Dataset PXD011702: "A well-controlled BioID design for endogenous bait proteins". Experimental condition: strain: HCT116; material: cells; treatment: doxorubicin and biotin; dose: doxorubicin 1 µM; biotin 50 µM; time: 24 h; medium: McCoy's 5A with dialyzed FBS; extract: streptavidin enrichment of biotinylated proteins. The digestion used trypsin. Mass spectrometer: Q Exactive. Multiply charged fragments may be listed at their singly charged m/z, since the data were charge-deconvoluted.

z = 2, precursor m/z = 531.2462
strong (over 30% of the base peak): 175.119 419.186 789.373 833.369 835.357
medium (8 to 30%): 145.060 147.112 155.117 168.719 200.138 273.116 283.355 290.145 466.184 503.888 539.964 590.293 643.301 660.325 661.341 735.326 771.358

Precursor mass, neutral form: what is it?
It comes to 1060.478 Da, via (m/z − 1.00728) × 2.

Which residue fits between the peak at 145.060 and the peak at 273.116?
The gap amounts to 128.056; the matching residue is glutamine (Q) at residue mass 128.059.

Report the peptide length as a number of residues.
The peptide is 9 residues long.

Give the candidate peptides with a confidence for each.
SGQEQIEDR - near certain, 99%

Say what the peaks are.
- y1 +R, 175.119
- y2 +D, 290.145
- y3 +E, 419.186
- y5 +QI, 660.325
- y6 +E, 789.373
- b2 +SG, 145.060
- b3 +Q, 273.116
- b6 +EQI, 643.301
- y6-H2O, 771.358

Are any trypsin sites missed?
The peptide contains none.

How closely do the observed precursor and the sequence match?
Against the calculated m/z of 531.2465, the error is -0.6 ppm.

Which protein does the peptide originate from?
Huntingtin-interacting protein 1-related protein (HIP1R, O75146), residues 955 to 963.

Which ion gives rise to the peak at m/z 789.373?
Identity of m/z 789.373: y6 - the last 6 residues (EQIEDR), charge 1+.